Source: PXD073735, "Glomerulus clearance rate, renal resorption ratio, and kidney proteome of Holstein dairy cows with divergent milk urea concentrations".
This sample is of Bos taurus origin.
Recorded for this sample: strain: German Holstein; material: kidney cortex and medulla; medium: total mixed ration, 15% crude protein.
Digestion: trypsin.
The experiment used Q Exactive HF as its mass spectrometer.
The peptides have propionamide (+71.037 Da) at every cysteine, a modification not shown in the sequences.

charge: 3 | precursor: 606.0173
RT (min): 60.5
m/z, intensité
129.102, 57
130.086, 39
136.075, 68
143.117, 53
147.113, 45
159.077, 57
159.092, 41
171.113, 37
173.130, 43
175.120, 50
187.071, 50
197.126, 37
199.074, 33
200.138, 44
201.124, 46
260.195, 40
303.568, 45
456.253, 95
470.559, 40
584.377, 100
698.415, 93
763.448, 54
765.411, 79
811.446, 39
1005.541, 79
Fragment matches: y(1) +K = 147.113; y(2) +L = 260.195; y(5) +PVQ = 584.377; y(6) +N = 698.415; b(2) +DA = 187.071; b(4) +LR = 456.253; b(7) +PPL = 763.448; b(9) +QN = 1005.541; y(1)-H2O = 129.102; y(1)-NH3 = 130.086; a(2) = 159.077; int PV = 197.126
Assignment: DALRPPLQNINPVQLK
Estimated confidence: confident, 99%
PTMs: none
Matched intensity: 55%
Bond coverage: 8 of 15
Organism: Bos taurus
Precursor neutral mass: 1815.030 Da